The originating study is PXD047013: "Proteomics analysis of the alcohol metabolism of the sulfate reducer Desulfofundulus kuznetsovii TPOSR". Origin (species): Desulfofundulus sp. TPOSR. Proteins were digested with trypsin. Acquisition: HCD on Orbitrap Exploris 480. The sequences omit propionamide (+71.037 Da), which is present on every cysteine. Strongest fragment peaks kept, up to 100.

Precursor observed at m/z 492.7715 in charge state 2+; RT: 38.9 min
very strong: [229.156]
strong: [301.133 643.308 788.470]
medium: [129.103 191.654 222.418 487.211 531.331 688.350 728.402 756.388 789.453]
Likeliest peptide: YHWVGIPL [secure]
Mods: none | Chemical formula: C50H69N11O10 | Error: +5.6 ppm | Explained intensity: 59% | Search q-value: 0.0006 | Measured neutral mass: 983.528 Da | Stretches of unproven order: Y1-H2, V4-G5, P7-L8
Peak annotations: y2+ +PL = 229.156; b2+ +YH = 301.133; b3+ +W = 487.211; b5+ +VG = 643.308; b6+ +I = 756.388